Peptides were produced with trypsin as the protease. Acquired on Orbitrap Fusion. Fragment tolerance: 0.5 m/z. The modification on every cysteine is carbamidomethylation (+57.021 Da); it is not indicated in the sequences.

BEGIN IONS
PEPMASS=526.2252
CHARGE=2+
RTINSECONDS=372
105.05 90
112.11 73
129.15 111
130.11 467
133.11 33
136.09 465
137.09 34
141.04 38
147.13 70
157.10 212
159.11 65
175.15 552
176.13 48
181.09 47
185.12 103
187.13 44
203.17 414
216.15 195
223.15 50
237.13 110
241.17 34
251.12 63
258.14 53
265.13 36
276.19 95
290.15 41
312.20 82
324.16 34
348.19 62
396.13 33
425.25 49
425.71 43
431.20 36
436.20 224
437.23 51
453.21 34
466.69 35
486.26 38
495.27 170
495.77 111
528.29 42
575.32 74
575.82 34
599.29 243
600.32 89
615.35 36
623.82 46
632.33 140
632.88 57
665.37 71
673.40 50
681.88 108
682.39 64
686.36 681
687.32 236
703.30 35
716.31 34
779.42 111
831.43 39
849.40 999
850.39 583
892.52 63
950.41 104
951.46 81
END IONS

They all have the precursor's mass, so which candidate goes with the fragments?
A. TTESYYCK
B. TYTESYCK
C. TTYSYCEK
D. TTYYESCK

Answer: C
For the b and y ions, the match counts are 6 for A, 5 for B, 10 for C and 6 for D.

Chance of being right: 99%
Annotation: 129.15 = y1-18, 130.11 = y1-17, 136.09 = immonium Y, 147.13 = y1, 175.15 = a2, 185.12 = b2-18, 203.17 = b2, 258.14 = y2-18, 276.19 = y2, 348.19 = b3-18, 436.20 = y3, 437.23 = y3 isotope, 453.21 = b4, 599.29 = y4, 600.32 = y4 isotope, 686.36 = y5, 687.32 = y5 isotope, 831.43 = y6-18, 849.40 = y6, 850.39 = y6 isotope, 950.41 = y7, 951.46 = y7 isotope